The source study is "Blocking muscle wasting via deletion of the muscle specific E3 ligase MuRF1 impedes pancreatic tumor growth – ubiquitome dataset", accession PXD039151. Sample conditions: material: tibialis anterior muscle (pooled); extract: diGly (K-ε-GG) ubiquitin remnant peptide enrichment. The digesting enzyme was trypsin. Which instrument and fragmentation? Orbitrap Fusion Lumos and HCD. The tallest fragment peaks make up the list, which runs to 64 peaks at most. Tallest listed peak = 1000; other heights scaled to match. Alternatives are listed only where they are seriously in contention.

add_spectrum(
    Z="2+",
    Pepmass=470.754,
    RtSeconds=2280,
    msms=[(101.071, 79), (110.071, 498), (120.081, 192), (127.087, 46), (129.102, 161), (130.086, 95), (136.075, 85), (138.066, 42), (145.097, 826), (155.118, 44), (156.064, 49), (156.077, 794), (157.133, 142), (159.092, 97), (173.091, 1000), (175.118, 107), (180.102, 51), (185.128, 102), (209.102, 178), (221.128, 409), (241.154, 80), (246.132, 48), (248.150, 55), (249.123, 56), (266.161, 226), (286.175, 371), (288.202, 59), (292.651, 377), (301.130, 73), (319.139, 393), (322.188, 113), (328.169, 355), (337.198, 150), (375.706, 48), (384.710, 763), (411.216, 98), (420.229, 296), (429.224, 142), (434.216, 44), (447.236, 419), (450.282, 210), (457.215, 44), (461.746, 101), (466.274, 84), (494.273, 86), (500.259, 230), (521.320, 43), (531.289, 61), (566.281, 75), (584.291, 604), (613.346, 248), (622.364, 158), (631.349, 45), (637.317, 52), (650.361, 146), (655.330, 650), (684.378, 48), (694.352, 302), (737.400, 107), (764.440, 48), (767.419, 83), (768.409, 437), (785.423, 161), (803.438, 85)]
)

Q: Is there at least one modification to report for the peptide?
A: The answer is no.

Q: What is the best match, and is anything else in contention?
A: TALAHKYH 0.99

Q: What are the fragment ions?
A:
- H immonium, 110.071
- Y immonium, 136.075
- y1-H2O, 138.066
- a2, 145.097
- y1, 156.077
- int(AL-CO), 157.133
- b2, 173.091
- int(AL), 185.128
- int(AH), 209.102
- int(HK), 266.161
- b3, 286.175
- y4²⁺, 292.651
- y2-H2O, 301.130
- y2, 319.139
- int(LAH), 322.188
- y5²⁺, 328.169
- int(AHK), 337.198
- y6²⁺, 384.710
- y7²⁺, 420.229
- y3-H2O, 429.224
- y3, 447.236
- int(LAHK), 450.282
- prec-H2O²⁺, 461.746
- a5, 466.274
- b5, 494.273
- int(AHKY), 500.259
- y4-H2O, 566.281
- y4, 584.291
- b6, 622.364
- y5, 655.330
- b7-H2O, 767.419
- y6, 768.409
- b7, 785.423

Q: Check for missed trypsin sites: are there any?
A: The sequence shows 1: after K6.

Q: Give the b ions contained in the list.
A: b2, b3, b5, b6 and b7.

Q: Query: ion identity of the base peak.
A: The peak at m/z 173.091 comes from b2, that is, the first 2 residues (TA), charge 1+.